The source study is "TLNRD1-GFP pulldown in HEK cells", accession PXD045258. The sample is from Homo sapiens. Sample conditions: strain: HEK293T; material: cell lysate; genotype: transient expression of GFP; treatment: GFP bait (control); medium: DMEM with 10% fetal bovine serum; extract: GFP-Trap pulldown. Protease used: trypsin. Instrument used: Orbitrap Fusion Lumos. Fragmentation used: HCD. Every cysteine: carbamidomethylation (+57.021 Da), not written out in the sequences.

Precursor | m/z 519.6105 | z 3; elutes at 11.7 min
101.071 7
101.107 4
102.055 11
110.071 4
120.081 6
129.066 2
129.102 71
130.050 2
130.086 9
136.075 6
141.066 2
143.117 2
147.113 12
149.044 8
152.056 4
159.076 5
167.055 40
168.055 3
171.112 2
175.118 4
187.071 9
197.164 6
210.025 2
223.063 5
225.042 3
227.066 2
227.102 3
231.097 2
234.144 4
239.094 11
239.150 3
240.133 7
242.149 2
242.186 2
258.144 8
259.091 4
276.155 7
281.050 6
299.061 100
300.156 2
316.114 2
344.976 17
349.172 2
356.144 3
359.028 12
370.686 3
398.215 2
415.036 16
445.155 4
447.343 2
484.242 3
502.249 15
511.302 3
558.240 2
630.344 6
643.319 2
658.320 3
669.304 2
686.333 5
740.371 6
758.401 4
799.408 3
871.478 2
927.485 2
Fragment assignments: y_1 147.11, y_2 276.16, y_4 502.25, y_5 630.34, y_6 758.40, y_7 871.48, y_11^2 658.32, b_2 242.19, b_6 686.33, b_8 927.49, y_1-H2O 129.10, y_1-NH3 130.09, y_2-H2O 258.14, y_4-H2O 484.24, b_6-NH3 669.30, a_1 101.11, imm Q 101.07, imm E 102.06
Suggested sequence: KIGEEEIQKPEEK (firm)
PTMs: none; Molecular formula: C67H113N17O25; Theoretical neutral mass: 1555.8094 Da; Mass error: +0.2 ppm; Backbone bonds with an ion: 7 of 12; From protein: Splicing factor 3A subunit 1 (SF3A1, Q15459); Taxon: Homo sapiens; Order not shown by the fragments: K1-I2, G3-E6, P10-E11